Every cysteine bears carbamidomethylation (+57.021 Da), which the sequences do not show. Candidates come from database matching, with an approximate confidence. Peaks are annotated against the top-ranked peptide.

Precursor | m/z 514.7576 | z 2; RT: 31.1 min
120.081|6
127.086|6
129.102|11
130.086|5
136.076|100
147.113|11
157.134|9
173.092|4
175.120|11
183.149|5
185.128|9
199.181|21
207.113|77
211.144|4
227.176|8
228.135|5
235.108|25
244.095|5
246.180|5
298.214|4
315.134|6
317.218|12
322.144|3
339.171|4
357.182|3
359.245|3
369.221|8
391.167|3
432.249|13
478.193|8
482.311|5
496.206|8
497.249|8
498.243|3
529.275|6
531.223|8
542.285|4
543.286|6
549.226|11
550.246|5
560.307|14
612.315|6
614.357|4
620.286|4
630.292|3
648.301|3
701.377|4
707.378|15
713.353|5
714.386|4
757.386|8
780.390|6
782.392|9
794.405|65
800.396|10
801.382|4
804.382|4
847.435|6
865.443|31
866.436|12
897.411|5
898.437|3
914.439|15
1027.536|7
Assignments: 147.11 [y1] | 246.18 [y2] | 317.22 [y3] | 432.25 [y4] | 560.31 [y5] | 707.38 [y6] | 794.41 [y7] | 865.44 [y8] | 235.11 [b2] | 322.14 [b3] | 129.10 [y1-H2O] | 130.09 [y1-NH3] | 542.29 [y5-H2O] | 543.29 [y5-NH3] | 847.44 [y8-H2O] | 207.11 [a2] | 244.10 [internal-QD] | 478.19 [internal-SFQD] | 120.08 [imm F] | 136.08 [imm Y]
Peptide call: YASFQDAVK
Confidence: 99%
Modified residues: none
Theoretical neutral mass: 1027.4975 Da
Mass error: +3.1 ppm
Observed mass: 1027.501 Da

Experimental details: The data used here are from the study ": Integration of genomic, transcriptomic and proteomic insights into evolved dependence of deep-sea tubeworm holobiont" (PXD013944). Sample conditions: organism: Paraescarpia echinospica with endosymbiont; material: trophosome; setting: deep-sea cold seep. The peptides result from digestion with trypsin. Source instrument: LTQ Orbitrap.